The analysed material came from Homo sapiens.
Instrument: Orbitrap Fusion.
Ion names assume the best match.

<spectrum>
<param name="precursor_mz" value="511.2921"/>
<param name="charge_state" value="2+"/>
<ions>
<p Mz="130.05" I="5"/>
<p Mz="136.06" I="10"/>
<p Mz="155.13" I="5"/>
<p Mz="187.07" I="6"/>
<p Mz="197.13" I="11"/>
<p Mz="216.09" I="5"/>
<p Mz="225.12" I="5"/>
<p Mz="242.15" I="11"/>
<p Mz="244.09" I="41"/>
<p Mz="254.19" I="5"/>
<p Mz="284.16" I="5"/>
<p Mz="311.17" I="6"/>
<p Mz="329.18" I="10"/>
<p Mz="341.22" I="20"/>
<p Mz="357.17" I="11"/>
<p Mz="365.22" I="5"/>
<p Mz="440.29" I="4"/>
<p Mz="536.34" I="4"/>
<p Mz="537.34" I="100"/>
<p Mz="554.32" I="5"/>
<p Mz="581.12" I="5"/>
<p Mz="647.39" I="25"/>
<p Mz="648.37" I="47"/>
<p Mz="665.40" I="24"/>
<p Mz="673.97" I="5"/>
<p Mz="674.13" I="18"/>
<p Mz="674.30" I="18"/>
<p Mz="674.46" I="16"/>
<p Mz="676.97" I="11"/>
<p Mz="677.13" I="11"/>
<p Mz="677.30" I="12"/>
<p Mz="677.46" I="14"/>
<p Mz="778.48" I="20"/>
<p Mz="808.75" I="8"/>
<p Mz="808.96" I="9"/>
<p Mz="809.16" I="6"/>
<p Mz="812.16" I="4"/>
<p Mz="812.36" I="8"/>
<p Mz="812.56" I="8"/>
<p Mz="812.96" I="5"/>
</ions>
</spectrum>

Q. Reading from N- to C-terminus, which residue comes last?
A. Lysine, written K.

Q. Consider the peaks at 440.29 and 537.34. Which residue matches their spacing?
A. The step is 97.05; proline (P) has residue mass 97.05 and matches it.

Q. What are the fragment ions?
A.
| m/z | ion |
|---|---|
| 155.13 | y(1) +K(+8) |
| 254.19 | y(2) +V |
| 341.22 | y(3) +S |
| 440.29 | y(4) +V |
| 537.34 | y(5) +P |
| 665.40 | y(6) +Q |
| 778.48 | y(7) +I |
| 244.09 | b(3) +GGE |
| 357.17 | b(4) +I |
| 647.39 | y(6)-H2O |
| 648.37 | y(6)-NH3 |
| 216.09 | a(3) |
| 329.18 | a(4) |
| 187.07 | internal GE |
| 197.13 | internal PV |
| 242.15 | internal IQ |
| 284.16 | internal PVS |

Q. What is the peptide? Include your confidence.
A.
#1 GGEIQPVSVK(+8): 0.99

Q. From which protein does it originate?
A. 10 kDa heat shock protein, mitochondrial (HSPE1, P61604), residues 57 to 66.

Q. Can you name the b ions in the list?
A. b3 and b4.

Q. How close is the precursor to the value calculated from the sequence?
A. Expected m/z 511.2920; deviation +0.1 ppm.